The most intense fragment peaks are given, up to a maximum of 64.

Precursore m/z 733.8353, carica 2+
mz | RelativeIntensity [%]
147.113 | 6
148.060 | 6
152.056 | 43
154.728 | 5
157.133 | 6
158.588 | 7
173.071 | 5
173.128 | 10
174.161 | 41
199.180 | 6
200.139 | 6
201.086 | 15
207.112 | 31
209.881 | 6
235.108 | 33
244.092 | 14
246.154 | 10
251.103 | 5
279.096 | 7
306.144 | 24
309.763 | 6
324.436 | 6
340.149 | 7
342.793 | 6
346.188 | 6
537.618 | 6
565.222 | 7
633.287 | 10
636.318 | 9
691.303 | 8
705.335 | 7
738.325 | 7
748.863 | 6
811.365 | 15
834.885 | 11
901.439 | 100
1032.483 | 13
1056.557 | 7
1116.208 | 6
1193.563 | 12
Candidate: YAAEMPIDENWK - 99%
Molecular formula: C66H95N15O21S
Intensity explained: 40%
Backbone bonds with an ion: 6 of 11
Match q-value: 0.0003
Protein: TPR_REGION domain-containing protein (CELE_D2005.4, Q93410)
Residues: 812-823
Protein's organism: Caenorhabditis elegans
Measured neutral mass: 1465.656 Da
Peak assignments: y1 at 147.113 | y5 at 691.303 | y7 at 901.439 | y8 at 1032.483 | b2 at 235.108 | b3 at 306.144 | a2 at 207.112

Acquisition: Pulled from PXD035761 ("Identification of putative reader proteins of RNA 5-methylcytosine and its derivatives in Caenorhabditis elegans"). This sample is of Caenorhabditis elegans origin. Experimental condition: material: whole worm lysate, RNA bait pulldown; time: gravid adult; medium: NGM plates with E. coli HB101. Peptides were produced with trypsin as the protease. The measurements were made on Q Exactive. These are deconvoluted peaks, so an ion of higher charge, the precursor included, can appear at its 1+ m/z.